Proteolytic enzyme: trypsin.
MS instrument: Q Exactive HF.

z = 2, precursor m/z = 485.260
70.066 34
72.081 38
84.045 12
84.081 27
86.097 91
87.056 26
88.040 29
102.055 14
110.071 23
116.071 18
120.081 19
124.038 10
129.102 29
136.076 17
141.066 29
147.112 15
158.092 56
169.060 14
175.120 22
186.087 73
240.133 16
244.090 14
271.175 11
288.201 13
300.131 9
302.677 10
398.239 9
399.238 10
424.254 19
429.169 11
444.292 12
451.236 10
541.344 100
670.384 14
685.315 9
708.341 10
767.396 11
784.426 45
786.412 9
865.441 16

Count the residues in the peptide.
Residue count: 9.

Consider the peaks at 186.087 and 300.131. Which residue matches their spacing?
The gap amounts to 114.044; the matching residue is asparagine (N) at residue mass 114.043.

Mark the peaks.
y1: 175.12
y2: 288.20
y4: 444.29
y5: 541.34
y5++: 271.18
y6: 670.38
y7: 784.43
b2: 186.09
b3: 300.13
b4: 429.17
y7-NH3: 767.40
b2-NH3: 169.06
a1: 87.06
a2: 158.09
internal NE: 244.09
Imm-P: 70.07
Imm-V: 72.08
Imm-E-H2O: 84.05
Imm-L/I: 86.10
Imm-E: 102.06

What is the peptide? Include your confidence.
  NANEPGVLR [99%]

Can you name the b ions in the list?
b2, b3 and b4.

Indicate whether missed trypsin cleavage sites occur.
No.

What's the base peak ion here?
Identity of m/z 541.344: y5 - the last 5 residues (PGVLR), charge 1+.